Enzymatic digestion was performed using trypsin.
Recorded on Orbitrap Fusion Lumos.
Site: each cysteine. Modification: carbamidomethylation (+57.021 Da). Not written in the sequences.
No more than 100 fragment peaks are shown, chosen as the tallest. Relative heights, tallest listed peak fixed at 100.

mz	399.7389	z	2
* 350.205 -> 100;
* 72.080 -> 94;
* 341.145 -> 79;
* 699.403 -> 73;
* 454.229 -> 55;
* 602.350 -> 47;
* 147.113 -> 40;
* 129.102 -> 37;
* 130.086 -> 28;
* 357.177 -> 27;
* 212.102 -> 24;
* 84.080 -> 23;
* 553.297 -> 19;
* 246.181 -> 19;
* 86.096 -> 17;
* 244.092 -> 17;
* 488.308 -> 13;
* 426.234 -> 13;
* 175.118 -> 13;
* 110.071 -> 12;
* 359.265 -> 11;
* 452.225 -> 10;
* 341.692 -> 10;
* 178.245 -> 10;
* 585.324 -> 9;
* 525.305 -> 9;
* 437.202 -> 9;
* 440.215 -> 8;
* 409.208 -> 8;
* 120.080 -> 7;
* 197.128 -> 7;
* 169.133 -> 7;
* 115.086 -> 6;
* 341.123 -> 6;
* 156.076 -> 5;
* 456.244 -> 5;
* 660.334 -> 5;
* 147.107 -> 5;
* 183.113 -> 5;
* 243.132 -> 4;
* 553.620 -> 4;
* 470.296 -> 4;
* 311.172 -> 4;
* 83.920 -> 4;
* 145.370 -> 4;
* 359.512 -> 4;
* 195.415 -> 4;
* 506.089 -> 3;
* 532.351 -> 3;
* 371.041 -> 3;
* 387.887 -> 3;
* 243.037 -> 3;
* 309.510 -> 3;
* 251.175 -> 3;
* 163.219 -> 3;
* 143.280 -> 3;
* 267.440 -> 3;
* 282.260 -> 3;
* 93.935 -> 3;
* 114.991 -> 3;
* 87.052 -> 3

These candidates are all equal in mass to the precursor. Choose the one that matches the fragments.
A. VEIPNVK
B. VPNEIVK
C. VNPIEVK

Option B. Totals of matched b and y ions: 5 for A, 11 for B and 7 for C.

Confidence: very strong, 99%
Labelled peaks: 147.113 = y1 | 246.181 = y2 | 359.265 = y3 | 488.308 = y4 | 602.350 = y5 | 699.403 = y6 | 350.205 = y6 2+ | 197.128 = b2 | 311.172 = b3 | 440.215 = b4 | 553.297 = b5 | 129.102 = y1-H2O | 130.086 = y1-NH3 | 470.296 = y4-H2O | 585.324 = y5-NH3 | 341.692 = y6-NH3 2+ | 169.133 = a2 | 525.305 = a5 | 212.102 = internal PN | 243.132 = internal EI | 244.092 = internal NE | 341.145 = internal PNE | 357.177 = internal NEI | 454.229 = internal PNEI | 456.244 = internal NEIV | 72.080 = V immonium | 84.080 = K-NH3 immonium | 86.096 = L/I immonium